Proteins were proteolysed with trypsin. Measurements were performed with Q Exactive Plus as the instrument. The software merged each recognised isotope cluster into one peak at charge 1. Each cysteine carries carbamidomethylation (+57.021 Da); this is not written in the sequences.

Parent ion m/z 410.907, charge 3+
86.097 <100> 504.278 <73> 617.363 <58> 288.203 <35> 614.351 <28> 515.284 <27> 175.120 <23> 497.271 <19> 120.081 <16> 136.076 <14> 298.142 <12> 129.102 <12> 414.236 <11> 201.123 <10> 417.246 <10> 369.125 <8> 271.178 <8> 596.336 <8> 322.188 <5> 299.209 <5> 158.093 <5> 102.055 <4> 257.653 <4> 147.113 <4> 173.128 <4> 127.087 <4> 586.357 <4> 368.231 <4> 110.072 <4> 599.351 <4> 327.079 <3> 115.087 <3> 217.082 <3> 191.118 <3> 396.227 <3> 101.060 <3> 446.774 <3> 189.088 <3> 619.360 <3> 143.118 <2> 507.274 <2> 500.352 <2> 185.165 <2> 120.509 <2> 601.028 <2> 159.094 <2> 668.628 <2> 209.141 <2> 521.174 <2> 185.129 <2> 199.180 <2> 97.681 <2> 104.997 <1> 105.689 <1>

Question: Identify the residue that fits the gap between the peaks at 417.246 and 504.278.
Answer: That is a gap of 87.032, so it matches serine (S) (residue mass 87.032).

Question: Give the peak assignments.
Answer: 175.120 (y1+), 288.203 (y2+), 417.246 (y3+), 504.278 (y4+), 617.363 (y5+), 299.209 (b3+), 414.236 (b4+), 515.284 (b5+), 614.351 (b6+), 158.093 (y1-NH3+), 271.178 (y2-NH3+), 599.351 (y5-H2O+), 396.227 (b4-H2O+), 497.271 (b5-H2O+), 596.336 (b6-H2O+), 586.357 (a6+), 173.128 (int TV-CO), 189.088 (int DT-CO), 201.123 (int TV), 217.082 (int DT), 86.097 (L/I immonium), 102.055 (E immonium)

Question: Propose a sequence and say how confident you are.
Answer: KGIDTVLSELR
Match confidence: 99%

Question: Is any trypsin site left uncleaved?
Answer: The count is 1, after K1.

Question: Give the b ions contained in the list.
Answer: b3, b4, b5 and b6.